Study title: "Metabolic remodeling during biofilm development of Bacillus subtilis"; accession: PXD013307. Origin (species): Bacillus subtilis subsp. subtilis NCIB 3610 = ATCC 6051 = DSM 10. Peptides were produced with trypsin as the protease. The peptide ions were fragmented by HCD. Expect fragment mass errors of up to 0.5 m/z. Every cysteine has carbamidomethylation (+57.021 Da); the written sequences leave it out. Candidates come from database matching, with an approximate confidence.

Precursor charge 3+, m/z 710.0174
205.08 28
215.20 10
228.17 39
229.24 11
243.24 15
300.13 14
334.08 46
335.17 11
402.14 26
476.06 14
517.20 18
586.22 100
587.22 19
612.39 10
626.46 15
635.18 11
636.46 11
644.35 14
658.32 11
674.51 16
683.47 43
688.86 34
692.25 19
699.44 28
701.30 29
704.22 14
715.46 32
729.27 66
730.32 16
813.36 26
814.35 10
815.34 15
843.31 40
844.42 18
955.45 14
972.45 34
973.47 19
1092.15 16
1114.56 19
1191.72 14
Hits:
* RPQNTFATM(ox)DHNIPTVNR (90%)
Elemental formula: C89H142N30O29S
Theoretical neutral mass: 2127.0280 Da
Share of listed intensity explained: 27%
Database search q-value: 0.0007
Taxon: Bacillus subtilis
Observed mass: 2127.030 Da
Order not shown by the fragments: R1-A7, T8-H11, P14-R18
Explained peaks:
  586.22 y5
  715.46 b12^2+
  699.44 y6
  813.36 y7
  587.22 y5 isotope
  815.34 b7
  704.22 parent-H2O^3+
  658.32 b11^2+
  814.35 y7 isotope